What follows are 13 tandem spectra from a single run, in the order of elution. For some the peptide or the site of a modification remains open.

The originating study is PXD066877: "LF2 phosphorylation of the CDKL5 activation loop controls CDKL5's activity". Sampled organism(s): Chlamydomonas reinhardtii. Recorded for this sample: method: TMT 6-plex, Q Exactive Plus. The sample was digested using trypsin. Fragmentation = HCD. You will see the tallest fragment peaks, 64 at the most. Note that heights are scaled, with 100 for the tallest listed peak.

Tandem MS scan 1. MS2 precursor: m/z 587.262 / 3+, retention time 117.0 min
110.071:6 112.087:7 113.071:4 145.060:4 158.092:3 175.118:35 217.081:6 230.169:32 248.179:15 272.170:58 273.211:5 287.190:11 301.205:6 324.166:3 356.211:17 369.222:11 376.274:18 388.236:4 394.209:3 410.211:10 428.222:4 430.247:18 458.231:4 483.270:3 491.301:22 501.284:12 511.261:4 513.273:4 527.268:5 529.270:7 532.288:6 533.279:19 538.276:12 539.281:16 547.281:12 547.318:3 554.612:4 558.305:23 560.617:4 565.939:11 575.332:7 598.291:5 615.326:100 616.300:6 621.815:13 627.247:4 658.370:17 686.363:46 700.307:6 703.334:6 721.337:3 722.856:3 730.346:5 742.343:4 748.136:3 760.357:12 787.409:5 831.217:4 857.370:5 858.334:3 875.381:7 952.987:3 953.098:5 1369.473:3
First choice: [TMT6plex]-AEAGGATN[Deamidated]GS[Phospho]STSSPR
P(correct): 55%
Other candidates: [TMT6plex]-AEAGGATNGSSTSS[Phospho]PR as its M+1 isotope, 30%
Fragment ions under the best match: imm R-NH3 112.087, y_1-NH3+ 158.092, y_1+ 175.118, TN[Deamidated] internal 217.081, cleaved tag 230.169, y_2+ 272.170, a_1+ 273.211, b_1+ 301.205, y_4-H2O+ 428.222, b_2+ 430.247, b_3-H2O+ 483.270, b_3+ 501.284, y_5-H2O+ 529.270, y_5+ 547.281, b_4+ 558.305, b_5+ 615.326, y_6-H2O+ 616.300, a_6+ 658.370, b_6+ 686.363, y_7-H3PO4+ 703.334, y_8-H3PO4+ 760.357, b_7+ 787.409, y_8+ 858.334, y_9-H3PO4+ 875.381

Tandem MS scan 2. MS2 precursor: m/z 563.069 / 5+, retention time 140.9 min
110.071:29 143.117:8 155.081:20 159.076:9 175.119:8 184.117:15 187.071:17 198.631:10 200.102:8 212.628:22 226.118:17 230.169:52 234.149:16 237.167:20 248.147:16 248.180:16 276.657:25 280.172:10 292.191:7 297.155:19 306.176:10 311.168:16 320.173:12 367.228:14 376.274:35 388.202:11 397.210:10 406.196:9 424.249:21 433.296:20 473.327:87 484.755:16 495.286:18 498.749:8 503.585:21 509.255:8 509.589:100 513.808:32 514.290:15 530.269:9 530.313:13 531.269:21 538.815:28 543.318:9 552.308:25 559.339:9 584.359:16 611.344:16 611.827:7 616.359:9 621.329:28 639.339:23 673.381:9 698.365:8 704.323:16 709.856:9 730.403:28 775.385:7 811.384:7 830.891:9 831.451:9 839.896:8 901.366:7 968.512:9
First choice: [TMT6plex]-HGAGSPGAAVEMGHQQHTGGGGS[Phospho]GK[TMT6plex] as its M+1 isotope
P(correct): 99%
Other candidates: none
Fragment ions: imm H 110.071, PG internal 155.081, TG internal 159.076, b_1++ 184.117, GAA internal 200.102, b_2++ 212.628, PGA internal 226.118, cleaved tag 230.169, b_3++ 248.147, b_4++ 276.657, y_4-H3PO4++ 280.172, PGAA internal 297.155, b_5-H2O++ 311.168, b_5++ 320.173, b_1+ 367.228, y_1+ 376.274, b_7-H2O++ 388.202, b_7++ 397.210, b_2+ 424.249, y_2+ 433.296, y_9-H3PO4++ 484.755, b_3+ 495.286, b_4+ 552.308, y_4-H3PO4+ 559.339, a_5+ 611.344, y_5-H3PO4+ 616.359, b_5-H2O+ 621.329, b_5+ 639.339, y_6-H3PO4+ 673.381, y_13-H3PO4++ 709.856, y_7-H3PO4+ 730.403, y_8-H3PO4+ 831.451, y_15-H3PO4++ 839.896, y_9-H3PO4+ 968.512

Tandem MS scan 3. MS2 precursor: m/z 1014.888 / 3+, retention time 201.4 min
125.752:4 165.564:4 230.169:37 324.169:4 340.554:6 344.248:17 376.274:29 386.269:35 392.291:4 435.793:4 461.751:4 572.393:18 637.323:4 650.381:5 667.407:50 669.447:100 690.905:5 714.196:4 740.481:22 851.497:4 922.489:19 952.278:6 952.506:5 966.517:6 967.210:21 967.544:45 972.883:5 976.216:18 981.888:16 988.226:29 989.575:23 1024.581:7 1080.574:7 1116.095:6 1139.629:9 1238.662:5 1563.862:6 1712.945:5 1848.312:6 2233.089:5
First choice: [TMT6plex]-RPT[Phospho]TPSN[Deamidated]GK[TMT6plex]PGAAAGAGAAEAPPVK[TMT6plex] as its M+1 isotope
P(correct): 90%
Other candidates: none
Fragment ions: cleaved tag 230.169, y_1+ 376.274, b_1+ 386.269, y_3+ 572.393, b_4-H3PO4+ 667.407, y_4+ 669.447, b_9-H3PO4++ 690.905, y_5+ 740.481, b_6-H3PO4+ 851.497, b_7-H3PO4+ 966.517, prec-H3PO4+++ 981.888, y_18++ 989.575, y_16+ 1563.862

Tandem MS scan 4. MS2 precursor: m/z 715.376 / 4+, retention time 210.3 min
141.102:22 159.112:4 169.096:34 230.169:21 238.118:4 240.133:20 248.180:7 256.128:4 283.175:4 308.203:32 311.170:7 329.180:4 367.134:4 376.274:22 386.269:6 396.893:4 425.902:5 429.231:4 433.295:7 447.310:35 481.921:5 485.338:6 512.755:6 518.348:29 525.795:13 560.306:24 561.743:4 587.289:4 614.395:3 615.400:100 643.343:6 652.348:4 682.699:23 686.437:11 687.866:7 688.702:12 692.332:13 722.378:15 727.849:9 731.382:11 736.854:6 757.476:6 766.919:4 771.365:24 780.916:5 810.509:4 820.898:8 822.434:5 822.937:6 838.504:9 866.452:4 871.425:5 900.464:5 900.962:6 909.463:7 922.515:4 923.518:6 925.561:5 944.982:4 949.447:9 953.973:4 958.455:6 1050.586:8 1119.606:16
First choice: [TMT6plex]-RVPANAPDS[Phospho]PSASVTSSPAAAPAAK[TMT6plex]
P(correct): 98%
Other candidates: none
Fragment ions: PA-CO internal 141.102, PA internal 169.096, cleaved tag 230.169, PSA-H2O internal 238.118, PAA internal 240.133, PSA internal 256.128, y_4++ 308.203, PAAA internal 311.170, y_1+ 376.274, b_1+ 386.269, y_2+ 447.310, b_2+ 485.338, y_3+ 518.348, b_8++ 525.795, b_9-H3PO4++ 560.306, y_4+ 615.400, b_11-H3PO4++ 652.348, y_5+ 686.437, b_12-H3PO4++ 687.866, b_11-H2O++ 692.332, b_12-H2O++ 727.849, b_13-H3PO4++ 731.382, b_12++ 736.854, y_6+ 757.476, b_13-H2O++ 771.365, b_14-H3PO4++ 780.916, a_6+ 810.509, b_14-H2O++ 820.898, b_6+ 838.504, b_15-H2O++ 871.425, y_8+ 925.561, b_17-H2O++ 958.455, b_8+ 1050.586, b_9-H3PO4+ 1119.606

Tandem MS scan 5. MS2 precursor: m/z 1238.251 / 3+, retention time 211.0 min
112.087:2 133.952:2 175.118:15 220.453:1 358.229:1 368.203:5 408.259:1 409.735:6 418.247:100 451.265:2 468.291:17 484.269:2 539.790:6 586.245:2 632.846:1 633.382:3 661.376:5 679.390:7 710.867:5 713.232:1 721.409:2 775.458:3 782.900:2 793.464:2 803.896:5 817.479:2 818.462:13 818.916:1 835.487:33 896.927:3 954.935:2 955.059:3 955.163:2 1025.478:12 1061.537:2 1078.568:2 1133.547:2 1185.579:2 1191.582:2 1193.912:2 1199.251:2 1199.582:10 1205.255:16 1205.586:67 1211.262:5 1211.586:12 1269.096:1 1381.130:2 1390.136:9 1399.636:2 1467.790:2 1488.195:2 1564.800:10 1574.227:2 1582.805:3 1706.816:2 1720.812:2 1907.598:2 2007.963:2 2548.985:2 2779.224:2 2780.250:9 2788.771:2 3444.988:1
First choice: [TMT6plex]-QGS[Phospho]RPGSAAVAAAGGDAGEGEGEAAAEGADPNRPPVR as its M+1 isotope
P(correct): 75%
Other candidates: [TMT6plex]-QGSRPGS[Phospho]AAVAAAGGDAGEGEGEAAAEGADPNRPPVR as its M+1 isotope, 15%
Fragment ions under the best match: imm R-NH3 112.087, y_1+ 175.118, b_1+ 358.229, PNR internal 368.203, y_7-NH3++ 409.735, y_7++ 418.247, y_4-NH3+ 451.265, y_4+ 468.291, b_3-H3PO4+ 484.269, y_10++ 539.790, b_12-H3PO4++ 632.846, PNRPPV internal 661.376, y_14++ 710.867, y_6-NH3+ 721.409, b_16-H3PO4++ 782.900, y_16++ 803.896, y_7-NH3+ 818.462, y_7+ 835.487, y_18++ 896.927, y_21++ 1025.478, y_10-NH3+ 1061.537, y_10+ 1078.568, prec-H3PO4+++ 1205.255, prec-H3PO4+++ iso1 1205.586, b_30-H3PO4++ 1390.136, b_16-H3PO4+ 1564.800, b_21-H3PO4+ 2007.963

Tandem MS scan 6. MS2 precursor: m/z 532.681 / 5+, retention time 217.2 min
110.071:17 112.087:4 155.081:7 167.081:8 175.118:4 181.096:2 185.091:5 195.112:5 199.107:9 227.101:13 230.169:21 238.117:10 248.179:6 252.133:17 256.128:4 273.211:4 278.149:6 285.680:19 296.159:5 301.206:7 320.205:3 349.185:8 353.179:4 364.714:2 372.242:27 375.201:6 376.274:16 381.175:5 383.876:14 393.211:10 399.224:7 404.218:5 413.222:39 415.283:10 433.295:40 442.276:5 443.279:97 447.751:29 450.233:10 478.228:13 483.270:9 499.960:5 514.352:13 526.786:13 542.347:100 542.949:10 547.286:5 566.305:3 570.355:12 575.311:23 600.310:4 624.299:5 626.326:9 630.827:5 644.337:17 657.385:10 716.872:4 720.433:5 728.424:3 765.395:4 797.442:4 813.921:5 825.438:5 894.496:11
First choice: [TMT6plex]-AAAVPPPTPPGPEPSAPS[Phospho]ASHGK[TMT6plex] as its M+1 isotope
P(correct): 99%
Other candidates: none
Fragment ions: imm H 110.071, PG internal 155.081, PS-H2O internal 167.081, PT-H2O internal 181.096, PS internal 185.091, PP internal 195.112, PT internal 199.107, PE internal 227.101, cleaved tag 230.169, PSA-H2O internal 238.117, PPG internal 252.133, PSA internal 256.128, a_1+ 273.211, PPT-H2O internal 278.149, y_3++ 285.680, PPT internal 296.159, b_1+ 301.206, PPGP internal 349.185, TPPG internal 353.179, y_5++ 364.714, b_2+ 372.242, y_1+ 376.274, PGPE internal 381.175, PPPT internal 393.211, y_6-H3PO4++ 399.224, a_3+ 415.283, y_2+ 433.295, b_3+ 443.279, y_7-H3PO4++ 447.751, PTPPG internal 450.233, PPGPE internal 478.228, y_8-H3PO4++ 483.270, a_4+ 514.352, y_9-H3PO4++ 526.786, b_4+ 542.347, PPTPPG internal 547.286, y_3+ 570.355, y_10-H3PO4++ 575.311, y_10++ 624.299, y_4+ 657.385, y_13-H3PO4++ 716.872, y_5+ 728.424, y_14-H3PO4++ 765.395, y_6-H3PO4+ 797.442, y_15-H3PO4++ 813.921, y_7-H3PO4+ 894.496

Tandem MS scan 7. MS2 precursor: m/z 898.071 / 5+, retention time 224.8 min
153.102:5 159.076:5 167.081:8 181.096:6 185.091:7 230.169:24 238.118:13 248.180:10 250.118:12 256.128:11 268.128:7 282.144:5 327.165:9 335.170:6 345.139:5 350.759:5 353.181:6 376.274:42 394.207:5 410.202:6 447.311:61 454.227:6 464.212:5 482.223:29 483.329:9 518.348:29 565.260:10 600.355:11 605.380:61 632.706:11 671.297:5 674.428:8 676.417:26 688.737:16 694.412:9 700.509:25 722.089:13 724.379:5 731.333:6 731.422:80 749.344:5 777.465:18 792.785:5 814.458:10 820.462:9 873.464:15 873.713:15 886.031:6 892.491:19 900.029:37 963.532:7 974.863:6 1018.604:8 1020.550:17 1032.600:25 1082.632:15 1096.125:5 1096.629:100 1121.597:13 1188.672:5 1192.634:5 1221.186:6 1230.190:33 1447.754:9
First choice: [TMT6plex]-LK[TMT6plex]PPAPERPPQEPPAQPST[Phospho]PPSAEPSAATGADTASAAK[TMT6plex] as its M+1 isotope
P(correct): 85%
Other candidates: [TMT6plex]-LK[TMT6plex]PPAPERPPQEPPAQPS[Phospho]TPPSAEPSAATGADTASAAK[TMT6plex] as its M+1 isotope, 5%
Fragment ions under the best match: SA internal 159.076, PS-H2O internal 167.081, PS internal 185.091, cleaved tag 230.169, PSA-H2O internal 238.118, PSA internal 256.128, PPS internal 282.144, PSAA internal 327.165, TGAD internal 345.139, b_2++ 350.759, PPSA internal 353.181, y_1+ 376.274, PPAQ internal 394.207, y_2+ 447.311, PPSAE internal 482.223, b_5++ 483.329, y_3+ 518.348, b_12+++ 600.355, y_4+ 605.380, b_13+++ 632.706, b_8++ 674.428, y_5+ 676.417, b_15+++ 688.737, b_2+ 700.509, y_14++ 724.379, b_16+++ 731.422, y_6+ 777.465, b_18+++ 792.785, y_7+ 892.491, b_12++ 900.029, y_8+ 963.532, y_9+ 1020.550, b_15++ 1032.600, b_16++ 1096.629, y_10+ 1121.597, b_18++ 1188.672, y_11+ 1192.634, b_19-H3PO4++ 1230.190, y_14+ 1447.754

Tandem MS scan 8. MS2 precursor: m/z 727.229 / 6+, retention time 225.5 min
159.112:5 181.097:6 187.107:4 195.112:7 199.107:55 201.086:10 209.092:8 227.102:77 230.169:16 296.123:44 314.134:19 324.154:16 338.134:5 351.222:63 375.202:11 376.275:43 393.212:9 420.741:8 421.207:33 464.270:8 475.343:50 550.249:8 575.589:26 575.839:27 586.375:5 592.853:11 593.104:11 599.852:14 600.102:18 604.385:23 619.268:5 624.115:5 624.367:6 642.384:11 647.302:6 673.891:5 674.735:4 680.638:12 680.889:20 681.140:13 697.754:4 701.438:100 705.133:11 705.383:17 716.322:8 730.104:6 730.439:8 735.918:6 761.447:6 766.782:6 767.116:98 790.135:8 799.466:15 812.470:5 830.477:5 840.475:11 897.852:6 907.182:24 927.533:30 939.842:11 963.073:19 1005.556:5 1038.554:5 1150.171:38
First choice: [TMT6plex]-LREPDEGSK[TMT6plex]PK[TMT6plex]PPPT[Phospho]PPPEPESVAEPEPEVK[TMT6plex] as its M+2 isotope
P(correct): 85%
Other candidates: [TMT6plex]-LREPDEGSK[TMT6plex]PK[TMT6plex]PPPTPPPEPES[Phospho]VAEPEPEVK[TMT6plex] as its M+2 isotope, 5%
Fragment ions under the best match: cleaved tag 230.169, PES-H2O internal 296.123, PES internal 314.134, PPE internal 324.154, y_4++ 351.222, y_1+ 376.275, b_5++ 420.741, PPPE internal 421.207, y_6++ 464.270, y_2+ 475.343, PPEPE internal 550.249, y_3-H2O+ 586.375, y_3+ 604.385, b_11+++ 642.384, PPPEPE internal 647.302, b_12+++ 674.735, y_4+ 701.438, b_9++ 735.918, y_5-H2O+ 812.470, y_5+ 830.477, b_5+ 840.475, y_6+ 927.533, b_19+++ 939.842, b_11++ 963.073, b_15-H3PO4++ 1150.171

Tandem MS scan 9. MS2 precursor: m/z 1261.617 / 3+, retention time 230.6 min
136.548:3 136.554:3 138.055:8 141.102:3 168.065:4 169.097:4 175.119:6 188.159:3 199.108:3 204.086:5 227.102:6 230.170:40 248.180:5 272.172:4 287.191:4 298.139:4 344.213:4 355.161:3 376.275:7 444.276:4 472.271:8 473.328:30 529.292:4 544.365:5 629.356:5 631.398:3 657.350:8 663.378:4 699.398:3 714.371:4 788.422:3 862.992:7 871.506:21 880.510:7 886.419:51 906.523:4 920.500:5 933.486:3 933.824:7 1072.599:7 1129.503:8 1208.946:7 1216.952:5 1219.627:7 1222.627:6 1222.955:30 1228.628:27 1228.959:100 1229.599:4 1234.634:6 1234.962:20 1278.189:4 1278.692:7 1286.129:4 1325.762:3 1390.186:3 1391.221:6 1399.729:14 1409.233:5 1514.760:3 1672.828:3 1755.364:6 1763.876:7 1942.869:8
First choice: [TMT6plex]-GGQGQGGDGGEGGAGGGGATLDIFRPRPS[Phospho]AGFSAPK[TMT6plex] as its M+1 isotope
P(correct): 90%
Other candidates: none
Fragment ions: AP-CO internal 141.102, AP internal 169.097, cleaved tag 230.170, b_1+ 287.191, b_2+ 344.213, y_1+ 376.275, a_3+ 444.276, b_3+ 472.271, y_2+ 473.328, b_4+ 529.292, y_3+ 544.365, a_5+ 629.356, y_4+ 631.398, b_5+ 657.350, y_11-H3PO4++ 663.378, b_6+ 714.371, y_14-H3PO4++ 871.506, b_8+ 886.419, y_7+ 906.523, y_14++ 920.500, y_9-H3PO4+ 1072.599, b_11+ 1129.503, prec-H3PO4+++ 1228.628, prec-H3PO4+++ iso1 1228.959, y_22++ 1234.634, y_25-H3PO4++ 1278.189, y_25-H3PO4++ iso1 1278.692, y_11-H3PO4+ 1325.762, y_28-H3PO4++ 1399.729, b_22+ 1942.869

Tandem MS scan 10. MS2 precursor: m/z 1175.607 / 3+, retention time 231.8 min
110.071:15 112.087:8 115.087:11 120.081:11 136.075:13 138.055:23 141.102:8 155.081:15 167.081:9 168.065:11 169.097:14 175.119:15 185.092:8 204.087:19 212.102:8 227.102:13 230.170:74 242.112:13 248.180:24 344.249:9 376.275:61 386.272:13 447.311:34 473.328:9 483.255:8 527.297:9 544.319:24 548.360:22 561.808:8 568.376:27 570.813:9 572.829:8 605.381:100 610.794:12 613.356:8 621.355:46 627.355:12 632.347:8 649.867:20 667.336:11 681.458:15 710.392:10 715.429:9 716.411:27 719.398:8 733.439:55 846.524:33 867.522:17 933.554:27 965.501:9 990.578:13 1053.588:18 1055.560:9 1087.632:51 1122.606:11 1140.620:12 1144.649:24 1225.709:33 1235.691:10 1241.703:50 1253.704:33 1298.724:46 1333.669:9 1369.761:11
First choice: [TMT6plex]-RLS[Phospho]LGEGESLPSLGGTM[Oxidation]GSAGPGPGSLQGTAK[TMT6plex] as its M+1 isotope
P(correct): 99%
Other candidates: none
Fragment ions: imm R-NH3 112.087, GP internal 155.081, PS-H2O internal 167.081, PS internal 185.092, GPG internal 212.102, cleaved tag 230.170, PGS internal 242.112, y_1+ 376.275, b_1+ 386.272, y_2+ 447.311, b_6++ 483.255, b_8-H3PO4++ 527.297, y_9++ 544.319, y_3+ 548.360, b_3-H3PO4+ 568.376, b_9-H3PO4++ 570.813, y_10++ 572.829, y_4+ 605.381, b_9-H2O++ 610.794, y_11++ 621.355, b_10-H3PO4++ 627.355, y_12++ 649.867, b_10-H2O++ 667.336, b_4-H3PO4+ 681.458, y_5-H2O+ 715.429, y_5-NH3+ 716.411, b_12-H3PO4++ 719.398, y_5+ 733.439, y_6+ 846.524, b_6-H3PO4+ 867.522, y_7+ 933.554, b_6+ 965.501, y_8+ 990.578, b_8-H3PO4+ 1053.588, y_9+ 1087.632, b_9-H3PO4+ 1140.620, y_10+ 1144.649, y_11+ 1241.703, b_10-H3PO4+ 1253.704, y_12+ 1298.724, b_10-H2O+ 1333.669, y_13+ 1369.761

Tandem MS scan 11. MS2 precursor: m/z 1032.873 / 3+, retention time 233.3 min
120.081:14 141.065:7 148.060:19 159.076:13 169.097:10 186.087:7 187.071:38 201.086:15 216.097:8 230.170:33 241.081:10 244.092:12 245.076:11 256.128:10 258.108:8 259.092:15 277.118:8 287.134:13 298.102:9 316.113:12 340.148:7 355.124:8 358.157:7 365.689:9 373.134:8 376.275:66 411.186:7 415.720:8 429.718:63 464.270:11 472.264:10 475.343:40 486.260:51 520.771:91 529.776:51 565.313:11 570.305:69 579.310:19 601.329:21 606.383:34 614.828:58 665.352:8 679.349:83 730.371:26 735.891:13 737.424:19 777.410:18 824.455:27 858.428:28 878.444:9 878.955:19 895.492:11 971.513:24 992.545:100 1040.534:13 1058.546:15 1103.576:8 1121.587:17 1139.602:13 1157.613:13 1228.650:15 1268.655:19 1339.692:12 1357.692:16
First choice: [TMT6plex]-AYHEQLSVAEITNAAFEPASMMVK[TMT6plex] as its M+1 isotope
P(correct): 99%
Other candidates: none
Fragment ions: imm F 120.081, AS-H2O internal 141.065, AS internal 159.076, PA internal 169.097, NA internal 186.087, AE internal 201.086, TN internal 216.097, cleaved tag 230.170, PAS internal 256.128, EQ internal 258.108, FE internal 277.118, TNA internal 287.134, b_4++ 365.689, y_1+ 376.275, b_5++ 429.718, b_2+ 464.270, y_2+ 475.343, b_6++ 486.260, b_7-H2O++ 520.771, b_7++ 529.776, b_8-H2O++ 570.305, b_8++ 579.310, b_3+ 601.329, y_3+ 606.383, b_9++ 614.828, b_10++ 679.349, b_4+ 730.371, b_11++ 735.891, y_4+ 737.424, b_12-H2O++ 777.410, y_5+ 824.455, b_5+ 858.428, b_14++ 878.955, y_6+ 895.492, b_6+ 971.513, y_7+ 992.545, b_7-H2O+ 1040.534, b_7+ 1058.546, y_8-H2O+ 1103.576, y_8+ 1121.587, b_8-H2O+ 1139.602, b_8+ 1157.613, b_9+ 1228.650, y_9+ 1268.655, y_10+ 1339.692, b_10+ 1357.692

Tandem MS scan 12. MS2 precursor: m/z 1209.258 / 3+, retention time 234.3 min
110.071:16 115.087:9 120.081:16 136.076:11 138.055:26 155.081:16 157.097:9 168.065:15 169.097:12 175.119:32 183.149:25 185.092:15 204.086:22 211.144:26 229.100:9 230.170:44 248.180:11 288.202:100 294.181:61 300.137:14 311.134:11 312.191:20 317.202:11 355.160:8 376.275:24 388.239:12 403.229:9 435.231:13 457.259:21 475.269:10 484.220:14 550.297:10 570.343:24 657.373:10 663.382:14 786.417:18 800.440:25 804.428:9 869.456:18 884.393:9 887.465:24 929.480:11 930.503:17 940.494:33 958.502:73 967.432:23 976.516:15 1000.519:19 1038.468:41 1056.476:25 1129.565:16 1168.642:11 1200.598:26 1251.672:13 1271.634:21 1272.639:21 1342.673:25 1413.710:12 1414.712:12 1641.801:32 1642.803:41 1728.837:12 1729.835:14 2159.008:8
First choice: [TMT6plex]-SASLS[Phospho]ETAPLTVGPSSTSPMAAAAEAEHLFDLR as its M+2 isotope
P(correct): 85%
Other candidates: [TMT6plex]-SAS[Phospho]LSETAPLTVGPSSTSPMAAAAEAEHLFDLR as its M+2 isotope, 10%
Fragment ions under the best match: imm H 110.071, imm F 120.081, GP internal 155.081, VG internal 157.097, AP internal 169.097, y_1+ 175.119, PL-CO internal 183.149, PS internal 185.092, PL internal 211.144, PM internal 229.100, cleaved tag 230.170, y_2+ 288.202, PLT-H2O internal 294.181, PMA internal 300.137, PLT internal 312.191, b_1+ 317.202, b_2+ 388.239, y_3+ 403.229, b_3-H2O+ 457.259, b_3+ 475.269, y_4+ 550.297, b_4-H2O+ 570.343, b_5-H3PO4+ 657.373, y_5+ 663.382, b_6-H3PO4+ 786.417, y_6+ 800.440, b_6+ 884.393, b_7-H3PO4+ 887.465, y_7+ 929.480, b_8-H3PO4+ 958.502, b_7-H2O+ 967.432, y_8+ 1000.519, b_8-H2O+ 1038.468, b_8+ 1056.476, y_9+ 1129.565, b_10-H3PO4+ 1168.642, y_10+ 1200.598, y_11+ 1271.634, y_11+ iso1 1272.639, y_12+ 1342.673, y_13+ 1413.710, y_13+ iso1 1414.712, y_15+ 1641.801, y_15+ iso1 1642.803, y_16+ 1728.837, y_16+ iso1 1729.835

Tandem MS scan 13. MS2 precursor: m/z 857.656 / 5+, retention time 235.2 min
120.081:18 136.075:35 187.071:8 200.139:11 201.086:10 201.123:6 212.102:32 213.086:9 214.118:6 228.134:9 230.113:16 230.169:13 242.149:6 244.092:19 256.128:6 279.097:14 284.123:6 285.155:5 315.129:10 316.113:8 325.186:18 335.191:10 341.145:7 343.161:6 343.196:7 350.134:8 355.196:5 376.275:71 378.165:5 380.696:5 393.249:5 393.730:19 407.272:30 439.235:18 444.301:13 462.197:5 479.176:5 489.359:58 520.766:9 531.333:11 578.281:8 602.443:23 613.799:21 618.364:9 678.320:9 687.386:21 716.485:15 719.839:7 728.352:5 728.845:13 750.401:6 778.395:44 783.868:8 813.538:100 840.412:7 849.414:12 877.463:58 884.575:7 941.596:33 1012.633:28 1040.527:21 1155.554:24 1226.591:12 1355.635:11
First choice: [TMT6plex]-TISSC[Carbamidomethyl]VYDAETQLVTATVDQFAAGDAVNIAGAPNLLK[TMT6plex] as its M+2 isotope
P(correct): 85%
Other candidates: none
Fragment ions: imm F 120.081, imm Y 136.075, DA internal 187.071, NI-CO internal 200.139, AE internal 201.086, IS internal 201.123, PN internal 212.102, VN internal 214.118, NI internal 228.134, TQ internal 230.113, cleaved tag 230.169, QL internal 242.149, DQ internal 244.092, YD internal 279.097, AVN internal 285.155, AAGD internal 315.129, DAE internal 316.113, PNL internal 325.186, VDQ internal 343.161, TQL internal 343.196, YDA internal 350.134, y_1+ 376.275, VYD internal 378.165, y_5++ 407.272, b_2+ 444.301, DQFA internal 462.197, YDAE internal 479.176, y_2+ 489.359, b_3+ 531.333, y_3+ 602.443, b_4+ 618.364, y_4+ 716.485, a_5+ 750.401, b_5+ 778.395, y_5+ 813.538, b_6+ 877.463, y_6+ 884.575, y_7+ 941.596, y_8+ 1012.633, b_7+ 1040.527, b_8+ 1155.554, b_9+ 1226.591, b_10+ 1355.635